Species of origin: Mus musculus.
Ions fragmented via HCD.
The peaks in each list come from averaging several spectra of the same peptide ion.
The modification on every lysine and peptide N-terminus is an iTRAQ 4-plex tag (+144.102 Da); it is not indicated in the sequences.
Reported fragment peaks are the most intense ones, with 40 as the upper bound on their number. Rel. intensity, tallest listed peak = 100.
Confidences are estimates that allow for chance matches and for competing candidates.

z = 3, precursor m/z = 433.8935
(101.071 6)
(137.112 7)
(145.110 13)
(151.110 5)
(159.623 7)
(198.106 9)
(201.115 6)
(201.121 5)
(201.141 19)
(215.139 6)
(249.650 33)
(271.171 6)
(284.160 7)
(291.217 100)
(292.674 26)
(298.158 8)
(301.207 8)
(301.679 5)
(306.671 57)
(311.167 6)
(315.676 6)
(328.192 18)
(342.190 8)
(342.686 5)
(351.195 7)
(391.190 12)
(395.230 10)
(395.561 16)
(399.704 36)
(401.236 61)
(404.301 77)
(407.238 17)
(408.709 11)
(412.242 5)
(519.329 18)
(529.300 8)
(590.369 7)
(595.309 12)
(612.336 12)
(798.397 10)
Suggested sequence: RQS(+79.97)NADIK
Est. probability: 0.99
Modifications: phosphorylation on S3
Share of listed intensity explained: 66%
Species: Mus musculus
Fragment matches:
ion	m/z
immonium Q	101.071
intact tag	145.110
b1++	151.110
b2++	215.139
b3-H3PO4++	249.650
y1+	291.217
b4-H3PO4++	306.671
b5-H3PO4++	342.190
b5-H3PO4++ isotope	342.686
b6-H3PO4++	399.704
precursor-H3PO4+++	401.236
y2+	404.301
b2-NH3+	412.242
y3+	519.329
y4+	590.369
b4-H3PO4+	612.336
b6-H3PO4+	798.397